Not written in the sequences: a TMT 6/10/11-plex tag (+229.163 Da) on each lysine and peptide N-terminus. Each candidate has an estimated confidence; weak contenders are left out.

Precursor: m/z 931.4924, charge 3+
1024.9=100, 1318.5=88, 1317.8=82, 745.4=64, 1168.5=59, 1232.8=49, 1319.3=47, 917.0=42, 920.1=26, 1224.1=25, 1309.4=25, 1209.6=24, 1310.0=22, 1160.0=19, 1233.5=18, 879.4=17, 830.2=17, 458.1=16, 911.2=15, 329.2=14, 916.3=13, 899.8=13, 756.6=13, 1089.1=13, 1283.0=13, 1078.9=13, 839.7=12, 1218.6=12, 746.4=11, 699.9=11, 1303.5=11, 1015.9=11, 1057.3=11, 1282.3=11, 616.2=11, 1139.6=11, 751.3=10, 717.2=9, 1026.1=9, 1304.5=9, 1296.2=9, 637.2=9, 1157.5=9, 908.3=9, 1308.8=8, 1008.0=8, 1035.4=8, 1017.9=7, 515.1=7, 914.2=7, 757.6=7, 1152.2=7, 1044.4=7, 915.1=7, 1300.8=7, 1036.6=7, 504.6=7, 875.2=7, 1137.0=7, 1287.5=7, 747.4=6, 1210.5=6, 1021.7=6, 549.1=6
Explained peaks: no ion series assigned
Interpretation: not identified

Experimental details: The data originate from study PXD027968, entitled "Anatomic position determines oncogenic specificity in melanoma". The sample was prepared from Homo sapiens. Cell lysis, anti-V5 immunoprecipitation on Protein G beads, on-bead trypsin/LysC digestion, TMT11-plex labelling, high-pH reversed-phase fractionation into 4 fractions; EASY-nLC 1200 with Orbitrap Fusion Lumos, MS3 SPS. Digestion protease: trypsin. Spectra from Orbitrap Fusion Lumos, fragmentation method CID. The fragment scans are low resolution (about ±0.5 m/z).